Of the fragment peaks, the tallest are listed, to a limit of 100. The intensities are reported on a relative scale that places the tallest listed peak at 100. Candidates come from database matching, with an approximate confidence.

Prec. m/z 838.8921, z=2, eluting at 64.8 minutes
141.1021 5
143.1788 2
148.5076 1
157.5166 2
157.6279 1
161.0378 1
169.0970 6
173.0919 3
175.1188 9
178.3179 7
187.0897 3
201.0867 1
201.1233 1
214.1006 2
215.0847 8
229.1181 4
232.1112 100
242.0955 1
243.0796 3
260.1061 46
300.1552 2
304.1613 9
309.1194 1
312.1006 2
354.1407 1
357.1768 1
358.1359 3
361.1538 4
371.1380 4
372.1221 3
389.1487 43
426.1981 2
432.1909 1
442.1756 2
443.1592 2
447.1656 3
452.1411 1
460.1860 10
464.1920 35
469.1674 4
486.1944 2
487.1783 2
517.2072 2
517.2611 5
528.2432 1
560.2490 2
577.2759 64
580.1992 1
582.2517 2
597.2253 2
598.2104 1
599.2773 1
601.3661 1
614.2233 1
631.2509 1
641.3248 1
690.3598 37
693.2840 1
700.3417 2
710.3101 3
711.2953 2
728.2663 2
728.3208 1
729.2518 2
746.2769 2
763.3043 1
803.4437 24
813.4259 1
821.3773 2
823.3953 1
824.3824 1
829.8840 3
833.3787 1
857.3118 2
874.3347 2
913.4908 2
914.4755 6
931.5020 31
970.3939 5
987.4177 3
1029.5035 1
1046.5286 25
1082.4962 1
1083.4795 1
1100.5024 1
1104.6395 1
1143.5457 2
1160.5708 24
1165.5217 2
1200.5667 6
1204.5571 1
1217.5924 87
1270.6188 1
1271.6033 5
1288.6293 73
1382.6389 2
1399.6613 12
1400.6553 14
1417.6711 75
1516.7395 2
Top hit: C(+57.02)VEAGNDQLILC(+57.02)ER
Conf.: 0.99
Mods: carbamidomethylation on C1 and carbamidomethylation on C12; Elemental formula: C67H113N21O25S2; Calculated mass: 1675.7658 Da; Precursor mass error: +2.3 ppm; Backbone bonds with an ion: 13 of 13; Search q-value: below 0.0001; Residues whose order the peaks leave open: none
Fragment ions: 175.1188 = y(1), 304.1613 = y(2), 464.1920 = y(3), 577.2759 = y(4), 690.3598 = y(5), 803.4437 = y(6), 931.5020 = y(7), 1046.5286 = y(8), 1160.5708 = y(9), 1217.5924 = y(10), 1288.6293 = y(11), 1417.6711 = y(12), 1516.7395 = y(13), 260.1061 = b(2), 389.1487 = b(3), 460.1860 = b(4), 517.2072 = b(5), 631.2509 = b(6), 746.2769 = b(7), 874.3347 = b(8), 987.4177 = b(9), 1100.5024 = b(10), 447.1656 = y(3)-NH3, 560.2490 = y(4)-NH3, 913.4908 = y(7)-H2O, 914.4755 = y(7)-NH3, 1029.5035 = y(8)-NH3, 1143.5457 = y(9)-NH3, 1200.5667 = y(10)-NH3, 1270.6188 = y(11)-H2O, 1271.6033 = y(11)-NH3, 1399.6613 = y(12)-H2O, 1400.6553 = y(12)-NH3, 700.3417 = y(12)-H2O²⁺, 242.0955 = b(2)-H2O, 371.1380 = b(3)-H2O, 442.1756 = b(4)-H2O, 614.2233 = b(6)-NH3, 728.2663 = b(7)-H2O, 729.2518 = b(7)-NH3, 857.3118 = b(8)-NH3, 970.3939 = b(9)-NH3, 1082.4962 = b(10)-H2O, 1083.4795 = b(10)-NH3, 232.1112 = a(2), 361.1538 = a(3), 432.1909 = a(4), 829.8840 = parent-H2O²⁺, 173.0919 = int. EA-CO, 201.0867 = int. EA, 201.1233 = int. VE-CO, 229.1181 = int. VE, 300.1552 = int. VEA, 357.1768 = int. DQL, 358.1359 = int. NDQ

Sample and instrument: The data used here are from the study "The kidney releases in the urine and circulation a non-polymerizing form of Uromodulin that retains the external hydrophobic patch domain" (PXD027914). Proteins were cut into peptides with trypsin. Fragmentation by HCD.